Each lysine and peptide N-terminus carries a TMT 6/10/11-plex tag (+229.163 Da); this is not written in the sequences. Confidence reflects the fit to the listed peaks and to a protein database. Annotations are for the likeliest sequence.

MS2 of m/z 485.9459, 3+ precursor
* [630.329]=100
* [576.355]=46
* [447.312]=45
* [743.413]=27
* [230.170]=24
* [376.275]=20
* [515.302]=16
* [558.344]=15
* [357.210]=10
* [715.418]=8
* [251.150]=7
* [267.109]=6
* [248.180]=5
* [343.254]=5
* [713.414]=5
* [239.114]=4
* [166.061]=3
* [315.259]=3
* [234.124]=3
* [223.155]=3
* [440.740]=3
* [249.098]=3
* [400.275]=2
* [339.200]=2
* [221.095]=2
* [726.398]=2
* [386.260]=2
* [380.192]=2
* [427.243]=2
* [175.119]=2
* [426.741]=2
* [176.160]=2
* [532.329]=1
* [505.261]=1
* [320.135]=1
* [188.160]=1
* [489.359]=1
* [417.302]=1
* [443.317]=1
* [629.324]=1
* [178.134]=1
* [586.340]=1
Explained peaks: 376.275 (y1 +K), 447.312 (y2 +A), 576.355 (y3 +E), 713.414 (y4 +H), 357.210 (y4(2+)), 343.254 (b1 +L), 400.275 (b2 +G), 515.302 (b3 +D), 630.329 (b4 +D), 743.413 (b5 +L), 440.740 (b6(2+) +H), 505.261 (b7(2+) +E), 558.344 (y3-18), 315.259 (a1), 715.418 (a5), 223.155 (internal-LH-28), 239.114 (internal-HE-28), 249.098 (internal-HE-18), 251.150 (internal-LH), 267.109 (internal-HE), 380.192 (internal-LHE), 230.170 (whole tag)
Putative IDs:
1. LGDDLHEAK | 99%
Modified residues: only the fixed ones
Monoisotopic mass: 1454.8135 Da
From protein: Paramyosin, long form (Prm, P35415)
Protein positions: 434-442
Organism: Drosophila melanogaster
Precursor neutral mass: 1454.816 Da
Residues whose order the peaks leave open: none

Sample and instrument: The sample was obtained from Drosophila melanogaster. The sample: run type: fraction series; strain: w1118; material: thorax (skeletal muscle), male; mixed conditions: age 1 week and 8 weeks; fraction: 9. Digested with trypsin. Mass spectrometer: Orbitrap Fusion. Fragmentation method: HCD.